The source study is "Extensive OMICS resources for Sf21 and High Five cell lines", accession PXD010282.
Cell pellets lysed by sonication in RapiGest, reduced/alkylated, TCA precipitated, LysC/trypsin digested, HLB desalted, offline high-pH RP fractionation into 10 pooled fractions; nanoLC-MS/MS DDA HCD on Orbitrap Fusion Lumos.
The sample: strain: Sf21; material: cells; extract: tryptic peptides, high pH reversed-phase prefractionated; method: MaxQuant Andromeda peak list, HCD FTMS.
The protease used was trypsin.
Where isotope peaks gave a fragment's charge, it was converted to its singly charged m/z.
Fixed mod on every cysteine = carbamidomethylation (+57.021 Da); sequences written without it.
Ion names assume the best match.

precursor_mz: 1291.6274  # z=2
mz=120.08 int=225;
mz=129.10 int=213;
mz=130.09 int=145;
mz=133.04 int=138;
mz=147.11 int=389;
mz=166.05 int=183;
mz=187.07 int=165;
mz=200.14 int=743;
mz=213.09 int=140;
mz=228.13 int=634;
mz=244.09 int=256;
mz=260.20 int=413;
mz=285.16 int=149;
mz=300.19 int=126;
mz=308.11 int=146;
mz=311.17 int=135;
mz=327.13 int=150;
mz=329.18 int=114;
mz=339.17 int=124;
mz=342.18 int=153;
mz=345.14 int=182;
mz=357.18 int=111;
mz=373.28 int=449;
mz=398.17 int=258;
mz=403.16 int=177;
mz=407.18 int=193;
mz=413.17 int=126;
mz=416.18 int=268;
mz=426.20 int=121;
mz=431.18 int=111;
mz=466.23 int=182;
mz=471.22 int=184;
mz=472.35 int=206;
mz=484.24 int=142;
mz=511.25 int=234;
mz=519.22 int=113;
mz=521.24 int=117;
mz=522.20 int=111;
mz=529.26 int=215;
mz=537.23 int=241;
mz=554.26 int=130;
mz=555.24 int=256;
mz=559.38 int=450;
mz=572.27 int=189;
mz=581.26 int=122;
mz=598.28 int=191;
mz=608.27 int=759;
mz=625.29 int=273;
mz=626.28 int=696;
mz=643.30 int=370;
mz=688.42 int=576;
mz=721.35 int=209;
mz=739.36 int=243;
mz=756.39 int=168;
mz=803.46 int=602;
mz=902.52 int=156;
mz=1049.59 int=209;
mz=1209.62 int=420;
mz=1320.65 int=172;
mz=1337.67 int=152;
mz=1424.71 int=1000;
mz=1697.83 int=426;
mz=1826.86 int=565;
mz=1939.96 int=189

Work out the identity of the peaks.
147.11,y(1) +K
260.20,y(2) +L
373.28,y(3) +L
472.35,y(4) +V
559.38,y(5) +S
688.42,y(6) +E
803.46,y(7) +D
902.52,y(8) +V
1049.59,y(9) +F
1209.62,y(10) +C
1337.67,y(11) +Q
1424.71,y(12) +S
1697.83,y(14) +CI
1826.86,y(15) +E
1939.96,y(16) +I
228.13,b(2) +NL
285.16,b(3) +G
342.18,b(4) +G
471.22,b(5) +E
572.27,b(6) +T
643.30,b(7) +A
756.39,b(8) +I
129.10,y(1)-H2O
130.09,y(1)-NH3
1320.65,y(11)-NH3
554.26,b(6)-H2O
555.24,b(6)-NH3
625.29,b(7)-H2O
626.28,b(7)-NH3
739.36,b(8)-NH3
200.14,a(2)
187.07,internal GE
244.09,internal GGE
300.19,internal SVL
308.11,internal CF
311.17,internal ISQ-H2O
329.18,internal ISQ
345.14,internal GGET
357.18,internal LGGE
403.16,internal IEC
522.20,internal CFVD
120.08,imm(F)
133.04,imm(C(cam))

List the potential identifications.
* NLGGETAIECISQCFVDESVLLK (confidence 0.99)

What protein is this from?
Deoxyhypusine hydroxylase (LOC118264656, A0A9R0EGP7, Spodoptera frugiperda), residues 35 to 57 (other genes whose proteins hold it: 2).

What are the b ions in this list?
b2, b3, b4, b5, b6, b7 and b8.